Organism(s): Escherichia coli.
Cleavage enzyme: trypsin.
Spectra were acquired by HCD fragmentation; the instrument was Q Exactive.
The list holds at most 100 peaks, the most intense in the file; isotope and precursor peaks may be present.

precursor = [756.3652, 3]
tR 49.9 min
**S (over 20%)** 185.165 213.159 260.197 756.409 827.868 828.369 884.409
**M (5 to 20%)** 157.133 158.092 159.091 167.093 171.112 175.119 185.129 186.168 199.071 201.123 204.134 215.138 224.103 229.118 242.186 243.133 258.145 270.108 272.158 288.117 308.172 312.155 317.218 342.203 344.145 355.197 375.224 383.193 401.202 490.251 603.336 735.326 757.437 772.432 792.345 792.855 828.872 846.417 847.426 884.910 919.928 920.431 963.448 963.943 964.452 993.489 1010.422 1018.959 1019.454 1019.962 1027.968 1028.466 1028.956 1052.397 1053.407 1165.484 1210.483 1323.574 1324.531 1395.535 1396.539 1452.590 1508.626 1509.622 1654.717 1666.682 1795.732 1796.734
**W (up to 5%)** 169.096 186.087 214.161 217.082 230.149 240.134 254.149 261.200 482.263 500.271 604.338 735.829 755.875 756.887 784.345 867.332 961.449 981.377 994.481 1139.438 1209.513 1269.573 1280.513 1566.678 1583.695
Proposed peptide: VLESAIANAEH[+57.0215]NDGADIDDLK [high, 90%]
Chemical formula: C94H151N27O38
Calculated monoisotopic mass: 2266.0713 Da
Error: +1.1 ppm
Intensity explained: 67%
Bonds covered: 14 of 20
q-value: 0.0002
Taxon: Escherichia coli
Measured neutral mass: 2266.074 Da
Stretches of unproven order: V1-L2, A9-E10, H11-N12, G14-D16, L20-K21
Identified fragments: y2 260.197, y3 375.224, y4 490.251, y5 603.336, y8 846.417, y9 961.449, y11 1269.573, y13²⁺ 735.326, y14 1583.695, y14²⁺ 792.345, y15 1654.717, y15²⁺ 827.868, y16²⁺ 884.409, y17²⁺ 919.928, y18²⁺ 963.448, y19²⁺ 1027.968, b2 213.159, b3 342.203, b5 500.271, y2-H2O 242.186, y14-NH3 1566.678, y19-H2O²⁺ 1018.959, b5-H2O 482.263, a2 185.165, internal-AI-CO 157.133, internal-AN-CO 158.092, internal-AI 185.129, internal-AN 186.087, internal-ES-H2O 199.071, internal-DI-CO 201.123, internal-LE-CO 215.138, internal-ES 217.082, internal-DI 229.118, internal-LE 243.133, internal-SAI-H2O 254.149, internal-ESA-H2O 270.108, internal-SAI 272.158, internal-ESA 288.117, internal-DID 344.145, internal-LESA 401.202, a2 iso1 186.168, b2 iso1 214.161, y2 iso1 261.200, y5 iso1 604.338, y13²⁺ iso1 735.829, y15²⁺ iso1 828.369, y15²⁺ iso2 828.872, y8 iso1 847.426, y16²⁺ iso1 884.910, y17²⁺ iso1 920.431, y18²⁺ iso1 963.943, y18²⁺ iso2 964.452, y19-H2O²⁺ iso1 1019.454, y19-H2O²⁺ iso2 1019.962, y19²⁺ iso1 1028.466